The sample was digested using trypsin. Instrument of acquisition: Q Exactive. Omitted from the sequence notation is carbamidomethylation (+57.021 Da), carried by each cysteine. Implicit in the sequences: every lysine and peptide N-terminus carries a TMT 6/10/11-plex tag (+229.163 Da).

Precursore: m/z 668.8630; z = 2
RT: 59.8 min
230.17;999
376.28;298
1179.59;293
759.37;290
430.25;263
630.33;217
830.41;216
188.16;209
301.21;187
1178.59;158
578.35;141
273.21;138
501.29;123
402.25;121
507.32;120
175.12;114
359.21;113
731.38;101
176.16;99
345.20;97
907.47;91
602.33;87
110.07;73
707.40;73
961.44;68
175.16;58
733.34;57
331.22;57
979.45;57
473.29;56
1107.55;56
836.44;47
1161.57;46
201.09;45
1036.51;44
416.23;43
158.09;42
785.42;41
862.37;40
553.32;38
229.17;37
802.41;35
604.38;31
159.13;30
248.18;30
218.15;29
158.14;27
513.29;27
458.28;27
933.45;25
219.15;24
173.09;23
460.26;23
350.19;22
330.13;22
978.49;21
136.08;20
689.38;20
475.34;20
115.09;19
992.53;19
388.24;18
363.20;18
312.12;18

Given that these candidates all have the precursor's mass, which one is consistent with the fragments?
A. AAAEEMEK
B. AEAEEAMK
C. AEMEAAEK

It is B, AEAEEAMK.

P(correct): 99%
Fragment ions: internal EA-28 at 173.09 | internal EA at 201.09 | intact tag at 230.17 | a(1) at 273.21 | b(1) at 301.21 | internal EAE-18 at 312.12 | internal EAE at 330.13 | y(4)-18^2 at 345.20 | y(1) at 376.28 | a(2) at 402.25 | b(2) at 430.25 | a(3) at 473.29 | b(3) at 501.29 | y(2) at 507.32 | y(3) at 578.35 | a(4) at 602.33 | b(4) at 630.33 | y(4)-18 at 689.38 | y(4) at 707.40 | a(5) at 731.38 | b(5) at 759.37 | a(6) at 802.41 | b(6) at 830.41 | y(5) at 836.44 | y(6) at 907.47 | a(7) at 933.45 | b(7) at 961.44 | y(7) at 1036.51